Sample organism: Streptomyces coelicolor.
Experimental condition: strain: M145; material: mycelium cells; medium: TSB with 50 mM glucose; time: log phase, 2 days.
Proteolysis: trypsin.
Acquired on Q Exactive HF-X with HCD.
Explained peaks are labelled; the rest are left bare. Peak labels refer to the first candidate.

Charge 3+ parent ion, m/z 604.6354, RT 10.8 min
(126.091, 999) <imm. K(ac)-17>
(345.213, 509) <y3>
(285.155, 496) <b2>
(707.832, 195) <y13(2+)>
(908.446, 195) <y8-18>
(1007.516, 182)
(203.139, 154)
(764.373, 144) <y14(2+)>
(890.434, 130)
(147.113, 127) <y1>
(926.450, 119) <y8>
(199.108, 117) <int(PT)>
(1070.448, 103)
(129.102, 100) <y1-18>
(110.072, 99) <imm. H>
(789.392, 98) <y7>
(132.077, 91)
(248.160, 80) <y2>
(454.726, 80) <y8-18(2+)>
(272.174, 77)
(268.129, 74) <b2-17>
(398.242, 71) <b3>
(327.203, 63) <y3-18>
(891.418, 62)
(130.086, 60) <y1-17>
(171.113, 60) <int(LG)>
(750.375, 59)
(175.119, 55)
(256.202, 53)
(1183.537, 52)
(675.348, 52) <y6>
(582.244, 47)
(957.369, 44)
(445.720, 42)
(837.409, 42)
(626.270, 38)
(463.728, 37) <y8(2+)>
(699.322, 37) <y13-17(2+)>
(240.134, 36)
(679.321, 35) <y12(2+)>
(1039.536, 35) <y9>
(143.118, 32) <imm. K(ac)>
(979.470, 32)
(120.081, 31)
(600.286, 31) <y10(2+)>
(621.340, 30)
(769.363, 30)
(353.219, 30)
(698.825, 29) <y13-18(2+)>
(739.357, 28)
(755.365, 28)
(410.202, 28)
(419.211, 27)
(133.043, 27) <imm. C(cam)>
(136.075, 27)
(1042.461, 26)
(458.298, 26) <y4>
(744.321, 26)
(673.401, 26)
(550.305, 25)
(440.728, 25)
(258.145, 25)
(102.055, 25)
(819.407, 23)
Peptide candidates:
#1 NK(+42.01)LGGTC(+57.02)LHNGC(+57.02)IPTK [very strong, 99%]
Mods: acetylation on K2, carbamidomethylation on C7 and carbamidomethylation on C12
Elemental formula: C75H126N24O24S2
Theoretical neutral mass: 1810.8818 Da
Error: +1.4 ppm
Share of listed intensity explained: 70%
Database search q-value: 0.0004
Order not shown by the fragments: N1-K2, G5-T6, G11-C12